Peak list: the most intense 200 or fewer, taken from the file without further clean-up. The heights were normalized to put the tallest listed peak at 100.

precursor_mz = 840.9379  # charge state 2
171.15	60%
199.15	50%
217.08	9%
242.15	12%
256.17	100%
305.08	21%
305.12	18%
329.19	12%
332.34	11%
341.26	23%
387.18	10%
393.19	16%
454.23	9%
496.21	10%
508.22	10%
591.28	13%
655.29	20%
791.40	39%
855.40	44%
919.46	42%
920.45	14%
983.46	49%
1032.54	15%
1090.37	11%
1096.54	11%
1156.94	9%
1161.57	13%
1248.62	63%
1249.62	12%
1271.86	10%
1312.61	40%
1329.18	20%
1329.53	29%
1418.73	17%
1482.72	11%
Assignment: VVGLSEIQSIFDAM[Oxidation]R
Certainty: 0.99
Modified residues: oxidation on M14; Chemical formula: C73H121N19O24S; Monoisotopic mass: 1679.8553 Da; Precursor error: +3.6 ppm; Cleavages seen: 10 of 14; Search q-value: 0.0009; Protein's organism: Sordaria macrospora; Observed mass: 1679.861 Da; Order taken from the database: S5-E6, S9-I10, A13-R15
Fragment annotation: y3 +AM[Oxidation]R 393.19, y4 +D 508.22, y5 +F 655.29, y7 +SI 855.40, y8 +Q 983.46, y9 +I 1096.54, y11 +SE 1312.61, y13 +GL 1482.72, y14(2+) +V 791.40, b2 +VV 199.15, b3 +G 256.17, y3-64 329.19, y5-64 591.28, y8-64 919.46, y9-64 1032.54, y11-64 1248.62, y13-64 1418.73, a2 171.15, internal-SE 217.08, internal-IQ 242.15, internal-GLSE 387.18, y11-64 13C 1249.62

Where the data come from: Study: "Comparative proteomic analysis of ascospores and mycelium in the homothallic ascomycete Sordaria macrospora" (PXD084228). Sample source (organism): Sordaria macrospora. Experimental condition: genotype: wild type; medium: SWG medium. Digestion of the proteins employed trypsin. MS/MS on Q Exactive HF, fragmentation by HCD.